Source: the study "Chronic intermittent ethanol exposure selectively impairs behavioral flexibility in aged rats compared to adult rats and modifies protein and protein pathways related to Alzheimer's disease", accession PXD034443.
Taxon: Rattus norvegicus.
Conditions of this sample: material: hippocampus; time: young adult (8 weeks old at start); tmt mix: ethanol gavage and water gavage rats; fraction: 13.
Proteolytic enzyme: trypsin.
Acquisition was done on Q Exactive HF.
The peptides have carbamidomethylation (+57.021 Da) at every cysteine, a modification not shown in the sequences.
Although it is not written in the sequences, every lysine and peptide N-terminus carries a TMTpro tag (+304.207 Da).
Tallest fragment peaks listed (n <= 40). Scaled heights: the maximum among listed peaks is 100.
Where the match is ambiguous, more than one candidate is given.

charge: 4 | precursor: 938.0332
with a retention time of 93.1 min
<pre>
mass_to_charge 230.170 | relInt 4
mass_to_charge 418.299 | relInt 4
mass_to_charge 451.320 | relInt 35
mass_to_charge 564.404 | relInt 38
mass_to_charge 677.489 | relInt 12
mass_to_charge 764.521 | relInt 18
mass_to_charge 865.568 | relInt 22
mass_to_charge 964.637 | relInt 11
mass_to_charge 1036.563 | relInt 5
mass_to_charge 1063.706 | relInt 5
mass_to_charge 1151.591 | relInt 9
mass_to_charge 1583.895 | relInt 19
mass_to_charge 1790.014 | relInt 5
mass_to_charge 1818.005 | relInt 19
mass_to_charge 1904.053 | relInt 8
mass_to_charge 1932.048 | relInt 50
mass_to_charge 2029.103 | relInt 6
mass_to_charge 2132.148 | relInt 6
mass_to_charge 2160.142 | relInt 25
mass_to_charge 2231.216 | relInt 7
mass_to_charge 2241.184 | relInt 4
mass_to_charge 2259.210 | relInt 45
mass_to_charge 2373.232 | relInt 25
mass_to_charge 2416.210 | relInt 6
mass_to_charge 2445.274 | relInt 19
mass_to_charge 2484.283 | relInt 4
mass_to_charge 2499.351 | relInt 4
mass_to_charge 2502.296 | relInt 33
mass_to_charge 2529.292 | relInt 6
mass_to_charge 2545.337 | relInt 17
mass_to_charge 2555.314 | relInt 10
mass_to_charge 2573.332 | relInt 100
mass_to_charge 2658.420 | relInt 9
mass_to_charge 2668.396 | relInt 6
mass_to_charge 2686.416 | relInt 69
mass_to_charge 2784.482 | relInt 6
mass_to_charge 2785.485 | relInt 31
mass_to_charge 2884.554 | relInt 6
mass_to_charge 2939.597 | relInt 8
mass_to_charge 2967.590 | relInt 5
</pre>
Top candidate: LFLNEDDKPHNPMVN[+0.9840]AGAIVVTSLIK
Confidence: probable
Chemical formula: C151[13C]21H281N35[15N]6O48S
Calculated mass: 3748.1055 Da
Bond coverage: 19 of 25
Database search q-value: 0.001
Protein: Glutaminase kidney isoform, mitochondrial (Gls, P13264)
Location: 326-351
Measured neutral mass: 3748.104 Da
Stretches of unproven order: F2-D6, P9-H10, N15-A16
Peak assignments:
<pre>
mass_to_charge 230.170 | relInt 4 | annotation unassigned
mass_to_charge 418.299 | relInt 4 | annotation b1+
mass_to_charge 451.320 | relInt 35 | annotation y1+
mass_to_charge 564.404 | relInt 38 | annotation y2+
mass_to_charge 677.489 | relInt 12 | annotation y3+
mass_to_charge 764.521 | relInt 18 | annotation y4+
mass_to_charge 865.568 | relInt 22 | annotation y5+
mass_to_charge 964.637 | relInt 11 | annotation y6+
mass_to_charge 1036.563 | relInt 5 | annotation b6+
mass_to_charge 1063.706 | relInt 5 | annotation y7+
mass_to_charge 1151.591 | relInt 9 | annotation b7+
mass_to_charge 1583.895 | relInt 19 | annotation b8+
mass_to_charge 1790.014 | relInt 5 | annotation a10+
mass_to_charge 1818.005 | relInt 19 | annotation b10+
mass_to_charge 1904.053 | relInt 8 | annotation a11+
mass_to_charge 1932.048 | relInt 50 | annotation b11+
mass_to_charge 2029.103 | relInt 6 | annotation b12+
mass_to_charge 2132.148 | relInt 6 | annotation a13+
mass_to_charge 2160.142 | relInt 25 | annotation b13+
mass_to_charge 2231.216 | relInt 7 | annotation a14+
mass_to_charge 2241.184 | relInt 4 | annotation b14-H2O+
mass_to_charge 2259.210 | relInt 45 | annotation b14+
mass_to_charge 2373.232 | relInt 25 | annotation unassigned
mass_to_charge 2416.210 | relInt 6 | annotation unassigned
mass_to_charge 2445.274 | relInt 19 | annotation b16+
mass_to_charge 2484.283 | relInt 4 | annotation b17-H2O+
mass_to_charge 2499.351 | relInt 4 | annotation unassigned
mass_to_charge 2502.296 | relInt 33 | annotation b17+
mass_to_charge 2529.292 | relInt 6 | annotation unassigned
mass_to_charge 2545.337 | relInt 17 | annotation a18+
mass_to_charge 2555.314 | relInt 10 | annotation b18-H2O+
mass_to_charge 2573.332 | relInt 100 | annotation b18+
mass_to_charge 2658.420 | relInt 9 | annotation a19+
mass_to_charge 2668.396 | relInt 6 | annotation b19-H2O+
mass_to_charge 2686.416 | relInt 69 | annotation b19+
mass_to_charge 2784.482 | relInt 6 | annotation unassigned
mass_to_charge 2785.485 | relInt 31 | annotation b20+
mass_to_charge 2884.554 | relInt 6 | annotation b21+
mass_to_charge 2939.597 | relInt 8 | annotation y22-H2O+
mass_to_charge 2967.590 | relInt 5 | annotation b22-H2O+
</pre>